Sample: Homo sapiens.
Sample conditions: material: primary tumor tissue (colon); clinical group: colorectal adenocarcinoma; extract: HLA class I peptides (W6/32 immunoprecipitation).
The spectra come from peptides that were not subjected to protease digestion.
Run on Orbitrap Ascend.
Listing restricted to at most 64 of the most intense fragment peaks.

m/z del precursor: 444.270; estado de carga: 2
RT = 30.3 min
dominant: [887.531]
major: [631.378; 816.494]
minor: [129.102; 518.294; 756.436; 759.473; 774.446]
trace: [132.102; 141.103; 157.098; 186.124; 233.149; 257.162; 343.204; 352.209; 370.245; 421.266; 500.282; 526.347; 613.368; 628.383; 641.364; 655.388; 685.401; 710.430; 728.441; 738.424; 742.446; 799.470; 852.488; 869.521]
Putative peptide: AGKLRETL, probability 85%; else QKLRETL, probability 15%
PTMs: none | Calculated mass: 886.5236 Da | Bond coverage: 7 of 7 | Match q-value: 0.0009 | From protein: Cytosol aminopeptidase (LAP3, P28838) | Location: 64-71 | Protein's organism: Homo sapiens | Measured neutral mass: 886.525 Da
Explained peaks for the first candidate:
887.531	p
631.378	y5
816.494	y7
759.473	y6
518.294	y4
756.436	b7
738.424	b7-H2O
186.124	int GK
742.446	y6-NH3
728.441	a7
655.388	b6
132.102	y1
799.470	y7-NH3
500.282	y4-H2O
370.245	b4
233.149	y2
613.368	y5-H2O
257.162	b3
526.347	b5